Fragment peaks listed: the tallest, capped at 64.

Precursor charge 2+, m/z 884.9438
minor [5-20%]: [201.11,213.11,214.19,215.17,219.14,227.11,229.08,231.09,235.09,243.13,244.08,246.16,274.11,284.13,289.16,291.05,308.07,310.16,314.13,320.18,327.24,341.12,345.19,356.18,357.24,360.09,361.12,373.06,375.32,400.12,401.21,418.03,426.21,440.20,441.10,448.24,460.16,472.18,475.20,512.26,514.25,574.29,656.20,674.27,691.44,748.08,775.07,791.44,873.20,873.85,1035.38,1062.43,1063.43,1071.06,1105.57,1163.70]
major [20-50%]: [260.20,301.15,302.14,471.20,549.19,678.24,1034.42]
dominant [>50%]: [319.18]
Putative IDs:
1. NGFVSTEGWLETSTLK, 0.99
Calculated mass: 1767.8679 Da | Mass error: +2.9 ppm | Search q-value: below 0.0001 | Species: Bacillus subtilis | Precursor neutral mass: 1767.873 Da | Stretches of unproven order: N1-F3, S5-T6, G8-W9, L15-K16
Identified fragments:
y2-NH3: 243.13
y2: 260.20
a3: 291.05
b3-H2O: 301.15
b3-NH3: 302.14
b3: 319.18
y3: 361.12
b4-H2O: 400.12
b4-NH3: 401.21
b4: 418.03
y4: 448.24
y5: 549.19
y6: 678.24
y7: 791.44
y9: 1034.42
y9 iso1: 1035.38
y10: 1163.70

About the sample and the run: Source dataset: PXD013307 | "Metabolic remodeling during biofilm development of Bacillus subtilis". Organism of origin: Bacillus subtilis subsp. subtilis NCIB 3610 = ATCC 6051 = DSM 10. The sample: strain: NCIB 3610; material: pellicle biofilm cells; time: 28 h. Digestion enzyme: trypsin. Fragmentation was carried out by HCD. Fragments were measured at unit resolution, so match them within 0.5 m/z.